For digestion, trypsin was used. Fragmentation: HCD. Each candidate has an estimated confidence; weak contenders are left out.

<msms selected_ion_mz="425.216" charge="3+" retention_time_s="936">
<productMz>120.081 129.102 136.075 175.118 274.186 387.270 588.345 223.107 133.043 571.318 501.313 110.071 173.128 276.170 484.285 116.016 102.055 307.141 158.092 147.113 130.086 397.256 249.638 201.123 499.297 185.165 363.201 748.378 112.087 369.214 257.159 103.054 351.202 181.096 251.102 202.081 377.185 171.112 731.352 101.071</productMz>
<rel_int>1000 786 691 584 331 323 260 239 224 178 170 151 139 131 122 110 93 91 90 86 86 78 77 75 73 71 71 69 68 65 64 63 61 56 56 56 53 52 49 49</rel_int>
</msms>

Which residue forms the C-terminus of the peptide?
R = arginine.

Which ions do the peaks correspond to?
175.118  y1 +R
274.186  y2 +V
387.270  y3 +L
501.313  y4 +N
588.345  y5 +S
748.378  y6 +C[Carbamidomethyl]
276.170  b2 +FK
363.201  b3 +S
158.092  y1-NH3
257.159  y2-NH3
484.285  y4-NH3
571.318  y5-NH3
731.352  y6-NH3
202.081  internal SN
223.107  internal SY-CO
251.102  internal SY
112.087  immonium R-NH3
120.081  immonium F
133.043  immonium C(cam)
136.075  immonium Y

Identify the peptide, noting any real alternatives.
FKSYC[Carbamidomethyl]SNLVR (very high, 98%)

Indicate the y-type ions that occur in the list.
y1, y2, y3, y4, y5 and y6.